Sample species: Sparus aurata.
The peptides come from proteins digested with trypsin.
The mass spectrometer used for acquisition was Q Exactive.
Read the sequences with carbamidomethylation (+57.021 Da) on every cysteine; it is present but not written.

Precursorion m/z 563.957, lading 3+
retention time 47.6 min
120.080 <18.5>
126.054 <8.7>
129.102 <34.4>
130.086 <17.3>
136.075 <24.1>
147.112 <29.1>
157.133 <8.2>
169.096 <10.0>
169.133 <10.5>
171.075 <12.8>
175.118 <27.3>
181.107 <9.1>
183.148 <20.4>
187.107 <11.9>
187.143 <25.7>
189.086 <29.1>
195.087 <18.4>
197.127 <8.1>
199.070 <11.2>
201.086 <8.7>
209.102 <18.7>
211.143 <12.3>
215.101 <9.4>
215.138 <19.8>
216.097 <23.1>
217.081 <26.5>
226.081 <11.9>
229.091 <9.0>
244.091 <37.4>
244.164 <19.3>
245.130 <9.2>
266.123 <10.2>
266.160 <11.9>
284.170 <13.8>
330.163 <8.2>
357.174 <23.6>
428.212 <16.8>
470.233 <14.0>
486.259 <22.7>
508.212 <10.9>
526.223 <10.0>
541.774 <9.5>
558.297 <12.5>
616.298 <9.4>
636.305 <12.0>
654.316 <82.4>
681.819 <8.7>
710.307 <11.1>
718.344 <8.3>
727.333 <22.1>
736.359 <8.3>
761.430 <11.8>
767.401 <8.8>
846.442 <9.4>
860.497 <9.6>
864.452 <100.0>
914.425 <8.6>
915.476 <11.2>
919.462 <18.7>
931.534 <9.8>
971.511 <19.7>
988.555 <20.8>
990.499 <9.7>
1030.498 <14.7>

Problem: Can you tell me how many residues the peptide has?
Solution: Length: 16 residues.

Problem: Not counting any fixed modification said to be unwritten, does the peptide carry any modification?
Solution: No, nothing to report.

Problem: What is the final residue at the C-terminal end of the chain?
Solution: The residue is lysine (K).

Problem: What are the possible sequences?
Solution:
- NELAANNVPLPSGEHK, firm

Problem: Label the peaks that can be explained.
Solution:
ion	m/z
y1-H2O	129.10
y1-NH3	130.09
y1	147.11
a2	216.10
b2-H2O	226.08
b2	244.09
y2-H2O	266.16
y2	284.17
b3	357.17
b4	428.21
y4	470.23
internal-PSGEH	508.21
y6-H2O	636.31
y6	654.32
b7-NH3	710.31
b7	727.33
y7	767.40
y8-H2O	846.44
y8	864.45
Further peaks fit a co-eluting peptide: HGAVIMTGIAR (2+), giving y1 175.12, b2 195.09, b3 266.12, y7 761.43, y8 860.50, y9 931.53, y10 988.56